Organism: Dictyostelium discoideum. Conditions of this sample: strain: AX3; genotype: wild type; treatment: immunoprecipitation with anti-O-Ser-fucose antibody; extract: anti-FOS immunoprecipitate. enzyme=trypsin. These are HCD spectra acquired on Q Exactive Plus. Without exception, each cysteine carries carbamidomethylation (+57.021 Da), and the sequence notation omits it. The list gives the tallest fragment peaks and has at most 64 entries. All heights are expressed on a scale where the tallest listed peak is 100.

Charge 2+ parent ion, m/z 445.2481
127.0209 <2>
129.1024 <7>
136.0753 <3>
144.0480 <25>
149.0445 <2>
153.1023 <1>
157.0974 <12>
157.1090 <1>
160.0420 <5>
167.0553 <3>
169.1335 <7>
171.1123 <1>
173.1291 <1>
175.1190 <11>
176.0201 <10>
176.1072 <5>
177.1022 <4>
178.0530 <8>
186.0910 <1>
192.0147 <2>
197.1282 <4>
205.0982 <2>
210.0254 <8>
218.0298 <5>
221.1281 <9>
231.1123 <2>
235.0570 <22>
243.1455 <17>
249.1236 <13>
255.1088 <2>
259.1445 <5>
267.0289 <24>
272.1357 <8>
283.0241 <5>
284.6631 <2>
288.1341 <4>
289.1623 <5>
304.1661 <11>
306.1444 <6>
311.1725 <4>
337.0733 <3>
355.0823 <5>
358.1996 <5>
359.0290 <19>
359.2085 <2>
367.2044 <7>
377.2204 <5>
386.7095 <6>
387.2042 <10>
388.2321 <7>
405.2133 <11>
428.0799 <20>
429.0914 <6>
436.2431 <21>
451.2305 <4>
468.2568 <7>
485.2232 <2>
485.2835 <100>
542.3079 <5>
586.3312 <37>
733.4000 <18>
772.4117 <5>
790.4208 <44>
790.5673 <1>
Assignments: 129.1024 = a2+; 157.0974 = b2+; 157.1090 = y1-H2O+; 169.1335 = PV-CO internal; 175.1190 = y1+; 177.1022 = GF-CO internal; 197.1282 = PV internal; 205.0982 = GF internal; 221.1281 = FT-CO internal; 231.1123 = FT-H2O internal; 243.1455 = y4++; 249.1236 = FT internal; 272.1357 = y2-NH3+; 284.6631 = y5-H2O++; 288.1341 = GFT-H2O internal; 289.1623 = y2+; 304.1661 = b3+; 306.1444 = GFT internal; 311.1725 = PVN internal; 358.1996 = y6-H2O++; 367.2044 = y6++; 377.2204 = a4+; 386.7095 = y7-H2O++; 387.2042 = b4-H2O+; 388.2321 = y3+; 405.2133 = b4+; 436.2431 = p-H2O++; 468.2568 = y4-NH3+; 485.2835 = y4+; 586.3312 = y5+; 733.4000 = y6+; 772.4117 = y7-H2O+; 790.4208 = y7+
Leading candidate: VGFTPVNR (confident)
PTMs: none; Error: -0.1 ppm; Intensity explained: 66%; Source protein: Small ribosomal subunit protein eS1 (rps3a, Q54ZW5); Residues: 42-49; Protein's organism: Dictyostelium discoideum; Measured neutral mass: 888.482 Da; Order taken from the database: none